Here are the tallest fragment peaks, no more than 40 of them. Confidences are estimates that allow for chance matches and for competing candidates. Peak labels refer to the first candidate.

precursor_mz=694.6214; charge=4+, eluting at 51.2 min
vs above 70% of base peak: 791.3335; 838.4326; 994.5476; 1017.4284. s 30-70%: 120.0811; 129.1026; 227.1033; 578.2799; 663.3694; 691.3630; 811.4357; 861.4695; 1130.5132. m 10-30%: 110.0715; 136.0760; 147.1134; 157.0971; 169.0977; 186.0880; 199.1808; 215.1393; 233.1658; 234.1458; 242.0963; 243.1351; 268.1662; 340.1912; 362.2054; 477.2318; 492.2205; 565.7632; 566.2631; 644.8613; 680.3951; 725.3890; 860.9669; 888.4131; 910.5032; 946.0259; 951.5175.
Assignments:
- y12 2+, 725.3890
- y14 2+ +TA, 811.4357
- y15 2+ +V, 860.9669
- y16 2+ +V, 910.5032
- y17 2+ +A, 946.0259
- y18 2+ +P, 994.5476
- y18 3+, 663.3694
- b2 +GV, 157.0971
- y8-H2O, 951.5175
- a2, 129.1026
- internal PAV, 268.1662
- immonium H, 110.0715
- immonium F, 120.0811
- y15 2+ isotope, 861.4695
Interpretation: GVLENAGFPAVVTAHFVPVEGQQRPR, 90%
Calculated monoisotopic mass: 2774.4616 Da
Mass error: -1.8 ppm
Explained intensity: 38%
Bond coverage: 7 of 25
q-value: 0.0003
Order not fixed by the main ion series: G1-V2, L3-F8, T13-A14, H15-R26

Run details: Peptides were produced with trypsin as the protease. Note that fragmentation was by HCD.